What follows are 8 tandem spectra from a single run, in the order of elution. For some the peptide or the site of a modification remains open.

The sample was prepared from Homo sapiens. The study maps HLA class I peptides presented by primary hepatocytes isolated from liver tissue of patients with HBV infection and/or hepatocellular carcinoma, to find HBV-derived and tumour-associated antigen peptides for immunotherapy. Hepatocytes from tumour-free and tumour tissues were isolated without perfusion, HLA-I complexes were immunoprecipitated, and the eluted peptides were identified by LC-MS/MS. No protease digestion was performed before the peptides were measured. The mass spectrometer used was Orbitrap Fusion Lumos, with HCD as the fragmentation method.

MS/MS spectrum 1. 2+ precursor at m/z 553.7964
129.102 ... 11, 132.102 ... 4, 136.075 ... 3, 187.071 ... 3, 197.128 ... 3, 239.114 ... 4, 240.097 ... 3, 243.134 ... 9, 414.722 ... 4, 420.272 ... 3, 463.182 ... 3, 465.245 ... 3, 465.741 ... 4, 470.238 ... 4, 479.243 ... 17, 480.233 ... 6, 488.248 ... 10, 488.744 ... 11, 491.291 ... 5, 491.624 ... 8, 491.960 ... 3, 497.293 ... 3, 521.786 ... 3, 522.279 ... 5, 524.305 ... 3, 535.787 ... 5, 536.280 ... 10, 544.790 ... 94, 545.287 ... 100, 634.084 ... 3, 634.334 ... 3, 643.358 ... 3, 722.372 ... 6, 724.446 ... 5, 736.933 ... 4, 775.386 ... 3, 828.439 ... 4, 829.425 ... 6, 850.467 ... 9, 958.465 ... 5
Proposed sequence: QQKKFGEEI, probable, 90%
Fragment annotation: 132.102 [y1], 722.372 [y6], 850.467 [y7], 488.248 [b8++], 243.134 [y2-H2O], 239.114 [b2-H2O], 240.097 [b2-NH3], 643.358 [b5-NH3], 828.439 [b7-H2O], 829.425 [b7-NH3], 414.722 [b7-H2O++], 958.465 [b8-NH3], 479.243 [b8-H2O++], 544.790 [parent-H2O++], 545.287 [parent-NH3++], 187.071 [int. GE], 463.182 [int. FGEE]

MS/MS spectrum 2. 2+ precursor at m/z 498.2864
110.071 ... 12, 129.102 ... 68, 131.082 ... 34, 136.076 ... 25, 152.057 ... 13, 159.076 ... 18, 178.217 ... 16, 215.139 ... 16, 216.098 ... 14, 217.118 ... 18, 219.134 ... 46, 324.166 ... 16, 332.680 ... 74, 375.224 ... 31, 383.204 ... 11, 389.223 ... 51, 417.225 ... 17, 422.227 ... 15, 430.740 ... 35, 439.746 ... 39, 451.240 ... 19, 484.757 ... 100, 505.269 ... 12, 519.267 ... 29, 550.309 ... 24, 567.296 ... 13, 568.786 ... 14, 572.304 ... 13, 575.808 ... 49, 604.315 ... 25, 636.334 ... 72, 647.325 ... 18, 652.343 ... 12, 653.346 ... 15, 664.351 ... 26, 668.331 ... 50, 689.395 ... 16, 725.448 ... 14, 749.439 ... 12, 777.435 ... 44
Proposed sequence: KQGHVNLTV, probable, 90%
Fragment annotation: 219.134 [y2], 451.240 [b4], 550.309 [b5], 664.351 [b6], 332.680 [b6++], 777.435 [b7], 389.223 [b7++], 439.746 [b8++], 217.118 [b4-H2O++], 647.325 [b6-NH3], 324.166 [b6-NH3++], 430.740 [b8-H2O++], 749.439 [a7], 110.071 [imm H]

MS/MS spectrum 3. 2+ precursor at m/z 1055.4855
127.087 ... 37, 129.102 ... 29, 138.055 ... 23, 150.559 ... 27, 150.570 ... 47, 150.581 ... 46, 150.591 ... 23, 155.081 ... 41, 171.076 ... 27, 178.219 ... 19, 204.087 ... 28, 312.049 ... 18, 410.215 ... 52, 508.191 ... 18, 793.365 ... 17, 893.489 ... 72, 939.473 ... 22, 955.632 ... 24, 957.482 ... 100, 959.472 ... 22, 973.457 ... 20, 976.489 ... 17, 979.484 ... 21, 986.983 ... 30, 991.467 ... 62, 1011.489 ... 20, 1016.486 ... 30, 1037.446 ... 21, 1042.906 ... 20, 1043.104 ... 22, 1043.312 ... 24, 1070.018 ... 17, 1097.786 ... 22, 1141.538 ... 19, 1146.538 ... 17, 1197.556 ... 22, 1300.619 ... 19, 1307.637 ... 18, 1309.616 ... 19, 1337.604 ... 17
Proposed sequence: unidentified

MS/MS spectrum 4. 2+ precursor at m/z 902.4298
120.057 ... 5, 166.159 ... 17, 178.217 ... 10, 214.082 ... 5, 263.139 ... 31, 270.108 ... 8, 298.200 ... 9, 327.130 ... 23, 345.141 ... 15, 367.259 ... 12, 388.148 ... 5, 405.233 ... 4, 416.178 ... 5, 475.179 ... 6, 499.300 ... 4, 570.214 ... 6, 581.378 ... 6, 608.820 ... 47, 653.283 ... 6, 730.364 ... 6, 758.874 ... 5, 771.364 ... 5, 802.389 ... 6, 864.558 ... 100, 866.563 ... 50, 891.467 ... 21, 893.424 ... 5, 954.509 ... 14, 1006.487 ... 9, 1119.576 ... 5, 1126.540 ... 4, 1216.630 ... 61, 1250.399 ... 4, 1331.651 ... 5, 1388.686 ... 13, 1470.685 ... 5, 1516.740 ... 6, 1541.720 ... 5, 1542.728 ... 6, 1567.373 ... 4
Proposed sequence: not identified

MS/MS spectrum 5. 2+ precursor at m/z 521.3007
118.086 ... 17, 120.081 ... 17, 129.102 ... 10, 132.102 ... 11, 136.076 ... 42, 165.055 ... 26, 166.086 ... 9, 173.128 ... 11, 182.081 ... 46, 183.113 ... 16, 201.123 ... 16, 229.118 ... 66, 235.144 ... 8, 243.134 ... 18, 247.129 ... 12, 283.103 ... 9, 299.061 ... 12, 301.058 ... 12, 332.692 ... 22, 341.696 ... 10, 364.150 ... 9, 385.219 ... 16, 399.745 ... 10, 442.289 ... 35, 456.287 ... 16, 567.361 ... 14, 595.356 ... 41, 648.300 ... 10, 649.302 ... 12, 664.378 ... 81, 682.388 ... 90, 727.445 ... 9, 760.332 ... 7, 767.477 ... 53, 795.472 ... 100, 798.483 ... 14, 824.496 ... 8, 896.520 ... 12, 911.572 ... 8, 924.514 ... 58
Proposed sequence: REVPISLEV, probable, 90%
Fragment annotation: 118.086 [y1], 247.129 [y2], 385.219 [b3], 595.356 [b5], 682.388 [b6], 341.696 [b6++], 795.472 [b7], 924.514 [b8], 229.118 [y2-H2O], 664.378 [b6-H2O], 332.692 [b6-H2O++], 567.361 [a5], 767.477 [a7], 896.520 [a8], 173.128 [int. IS-CO], 183.113 [int. IS-H2O], 201.123 [int. IS], 243.134 [int. LE]

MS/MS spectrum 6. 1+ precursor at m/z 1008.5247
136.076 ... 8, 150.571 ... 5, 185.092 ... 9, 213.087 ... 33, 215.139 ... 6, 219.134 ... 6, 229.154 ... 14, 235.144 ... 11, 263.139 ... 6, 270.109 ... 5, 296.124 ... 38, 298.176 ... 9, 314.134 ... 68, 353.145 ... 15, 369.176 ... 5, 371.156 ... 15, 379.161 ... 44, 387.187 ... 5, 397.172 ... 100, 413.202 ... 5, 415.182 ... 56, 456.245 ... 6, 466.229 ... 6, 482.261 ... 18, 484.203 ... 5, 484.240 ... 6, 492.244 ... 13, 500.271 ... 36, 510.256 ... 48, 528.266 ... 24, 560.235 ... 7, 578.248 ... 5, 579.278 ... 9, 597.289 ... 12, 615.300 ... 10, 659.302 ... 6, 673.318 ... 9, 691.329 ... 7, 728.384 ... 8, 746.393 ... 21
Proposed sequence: VYAEDIVSI, probable, 90%
Fragment annotation: 219.134 [y2], 746.393 [y7], 263.139 [b2], 578.248 [b5], 691.329 [b6], 728.384 [y7-H2O], 560.235 [b5-H2O], 673.318 [b6-H2O], 235.144 [a2], 136.076 [imm Y]

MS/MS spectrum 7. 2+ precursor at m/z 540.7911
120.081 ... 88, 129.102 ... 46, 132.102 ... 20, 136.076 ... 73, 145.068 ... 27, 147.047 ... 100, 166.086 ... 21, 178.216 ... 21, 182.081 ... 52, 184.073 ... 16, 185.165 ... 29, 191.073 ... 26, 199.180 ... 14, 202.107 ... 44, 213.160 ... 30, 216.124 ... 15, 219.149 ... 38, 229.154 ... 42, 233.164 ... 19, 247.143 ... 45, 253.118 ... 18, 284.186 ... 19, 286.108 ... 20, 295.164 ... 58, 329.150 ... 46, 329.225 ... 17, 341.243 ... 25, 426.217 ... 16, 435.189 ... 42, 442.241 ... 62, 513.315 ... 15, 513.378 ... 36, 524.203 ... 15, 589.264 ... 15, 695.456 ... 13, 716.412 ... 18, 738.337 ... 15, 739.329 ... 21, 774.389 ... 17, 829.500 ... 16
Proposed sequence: no confident match

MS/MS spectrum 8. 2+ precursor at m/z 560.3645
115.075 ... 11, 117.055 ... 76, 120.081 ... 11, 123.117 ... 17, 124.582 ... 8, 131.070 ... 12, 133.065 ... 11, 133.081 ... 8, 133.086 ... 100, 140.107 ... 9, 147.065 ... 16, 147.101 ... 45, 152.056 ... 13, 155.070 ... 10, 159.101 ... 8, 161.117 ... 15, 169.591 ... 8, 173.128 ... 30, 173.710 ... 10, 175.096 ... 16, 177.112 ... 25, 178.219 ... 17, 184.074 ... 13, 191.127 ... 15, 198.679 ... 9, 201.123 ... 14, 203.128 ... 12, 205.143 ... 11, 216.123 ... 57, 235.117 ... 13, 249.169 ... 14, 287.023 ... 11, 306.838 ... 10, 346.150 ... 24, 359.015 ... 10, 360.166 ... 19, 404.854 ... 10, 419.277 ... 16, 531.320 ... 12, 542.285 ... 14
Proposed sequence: unassigned